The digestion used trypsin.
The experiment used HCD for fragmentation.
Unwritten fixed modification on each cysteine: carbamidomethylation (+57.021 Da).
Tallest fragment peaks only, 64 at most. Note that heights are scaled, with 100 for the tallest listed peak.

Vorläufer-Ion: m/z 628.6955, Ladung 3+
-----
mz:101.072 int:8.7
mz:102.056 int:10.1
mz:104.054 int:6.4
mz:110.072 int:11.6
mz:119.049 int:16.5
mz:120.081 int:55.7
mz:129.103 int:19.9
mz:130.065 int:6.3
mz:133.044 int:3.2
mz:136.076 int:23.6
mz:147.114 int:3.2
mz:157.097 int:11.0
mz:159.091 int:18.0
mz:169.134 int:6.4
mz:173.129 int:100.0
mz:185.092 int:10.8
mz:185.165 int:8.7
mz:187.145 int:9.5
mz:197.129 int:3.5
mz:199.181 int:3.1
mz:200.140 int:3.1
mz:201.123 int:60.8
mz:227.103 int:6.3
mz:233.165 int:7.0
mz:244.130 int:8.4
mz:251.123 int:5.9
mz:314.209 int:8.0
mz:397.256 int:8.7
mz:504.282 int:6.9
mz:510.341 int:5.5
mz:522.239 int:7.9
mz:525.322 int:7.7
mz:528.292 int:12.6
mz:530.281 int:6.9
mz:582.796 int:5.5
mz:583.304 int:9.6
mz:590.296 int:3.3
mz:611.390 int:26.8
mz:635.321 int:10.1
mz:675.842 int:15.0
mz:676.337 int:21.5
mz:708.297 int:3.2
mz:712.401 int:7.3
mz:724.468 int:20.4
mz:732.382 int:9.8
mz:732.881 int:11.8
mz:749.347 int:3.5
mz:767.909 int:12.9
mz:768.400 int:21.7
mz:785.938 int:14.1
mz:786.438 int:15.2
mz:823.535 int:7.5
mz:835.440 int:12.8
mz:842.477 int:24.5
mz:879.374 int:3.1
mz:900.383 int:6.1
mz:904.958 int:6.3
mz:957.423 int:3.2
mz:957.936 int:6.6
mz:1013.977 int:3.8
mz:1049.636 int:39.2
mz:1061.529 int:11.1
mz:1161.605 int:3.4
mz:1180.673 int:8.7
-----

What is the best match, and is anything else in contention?
1) SLLFDKMPEVITIHLK, probability 99%

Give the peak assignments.
ion	m/z
y1	147.11
y3	397.26
y4	510.34
y5	611.39
y6	724.47
y7	823.54
y9	1049.64
y9(2+)	525.32
y10	1180.67
y12(2+)	712.40
y13(2+)	785.94
y14(2+)	842.48
b2	201.12
b3	314.21
b7	835.44
b9	1061.53
y1-H2O	129.10
a2	173.13
int PE	227.10
int DK	244.13
int LFDK	504.28
int FDKM	522.24
immonium E	102.06
immonium M	104.05
immonium H	110.07
immonium F	120.08
y13(2+) iso1	786.44

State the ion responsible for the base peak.
m/z 173.129 is due to a2, that is, the first 2 residues (SL), charge 1+, minus CO.